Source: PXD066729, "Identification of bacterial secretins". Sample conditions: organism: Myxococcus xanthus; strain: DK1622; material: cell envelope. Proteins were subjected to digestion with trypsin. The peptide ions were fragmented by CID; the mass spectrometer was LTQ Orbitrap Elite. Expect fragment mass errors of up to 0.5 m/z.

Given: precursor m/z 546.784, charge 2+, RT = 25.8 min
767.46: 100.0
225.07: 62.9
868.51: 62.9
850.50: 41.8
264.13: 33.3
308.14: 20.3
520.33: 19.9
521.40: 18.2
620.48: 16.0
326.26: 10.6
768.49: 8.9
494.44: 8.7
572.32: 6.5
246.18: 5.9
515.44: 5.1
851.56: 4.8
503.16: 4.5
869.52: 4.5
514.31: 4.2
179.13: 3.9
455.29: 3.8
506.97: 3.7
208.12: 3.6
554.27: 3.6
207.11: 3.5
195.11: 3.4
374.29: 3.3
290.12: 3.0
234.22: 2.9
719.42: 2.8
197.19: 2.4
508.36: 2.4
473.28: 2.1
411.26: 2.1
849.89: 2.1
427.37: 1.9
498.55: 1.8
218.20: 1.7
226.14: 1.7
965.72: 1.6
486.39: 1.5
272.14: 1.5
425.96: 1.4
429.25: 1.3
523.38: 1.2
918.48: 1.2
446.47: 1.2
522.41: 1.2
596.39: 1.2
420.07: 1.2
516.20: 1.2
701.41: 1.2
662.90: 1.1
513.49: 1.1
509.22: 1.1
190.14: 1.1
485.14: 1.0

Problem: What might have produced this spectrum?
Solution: SHTFVFQAR
Match confidence: very high
Could also be: none close

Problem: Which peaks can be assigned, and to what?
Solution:
  246.18 y2
  374.29 y3
  620.48 y5
  767.46 y6
  868.51 y7
  225.07 b2
  326.26 b3
  473.28 b4
  572.32 b5
  719.42 b6
  918.48 b8
  850.50 y7-18
  494.44 y8-18^2+
  207.11 b2-18
  208.12 b2-17
  308.14 b3-18
  455.29 b4-18
  554.27 b5-18
  197.19 a2
  768.49 y6 isotope
  869.52 y7 isotope

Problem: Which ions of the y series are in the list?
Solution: y2, y3, y5, y6 and y7.